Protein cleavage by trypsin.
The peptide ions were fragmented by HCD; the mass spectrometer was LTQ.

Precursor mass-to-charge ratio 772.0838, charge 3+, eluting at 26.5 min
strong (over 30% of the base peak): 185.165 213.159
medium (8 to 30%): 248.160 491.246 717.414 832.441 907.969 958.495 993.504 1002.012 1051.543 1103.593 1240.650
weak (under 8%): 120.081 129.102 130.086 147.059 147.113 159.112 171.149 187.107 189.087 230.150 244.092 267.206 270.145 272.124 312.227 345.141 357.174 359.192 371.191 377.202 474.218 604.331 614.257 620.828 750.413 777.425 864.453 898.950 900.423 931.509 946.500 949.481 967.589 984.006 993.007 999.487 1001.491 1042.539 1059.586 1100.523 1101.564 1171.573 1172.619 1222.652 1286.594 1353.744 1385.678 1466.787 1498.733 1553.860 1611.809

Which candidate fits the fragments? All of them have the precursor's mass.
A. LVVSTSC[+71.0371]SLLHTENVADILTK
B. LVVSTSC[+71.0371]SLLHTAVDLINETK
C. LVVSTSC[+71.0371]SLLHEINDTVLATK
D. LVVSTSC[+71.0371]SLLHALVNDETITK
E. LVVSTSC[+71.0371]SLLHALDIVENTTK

Answer B: LVVSTSC[+71.0371]SLLHTAVDLINETK.

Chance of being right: 90%
Interpreted peaks: a2 (185.165); b2 (213.159); y18++ (1002.012); y19++ (1051.543); y11 (1240.650); y2 (248.160); y4 (491.246); y10 (1103.593); y6 (717.414); y17++ (958.495); y16++ (907.969); y18-NH3++ (993.504); y7 (832.441); y12 (1353.744); y8 (931.509); y1-H2O (129.102); VS internal (187.107); y15++ (864.453); b3 (312.227); y1 (147.113); y5 (604.331); y19-H2O++ (1042.539); y18-H2O++ (993.007); NE internal (244.092); y3-H2O (359.192); VS-CO internal (159.112); NET internal (345.141); y4-NH3 (474.218); y3 (377.202); INE internal (357.174); y11-H2O (1222.652); y11++ (620.828); y14++ (777.425); y1-NH3 (130.086); y2-H2O (230.150); y14 (1553.860); y17-H2O++ (949.481); ST internal (189.087)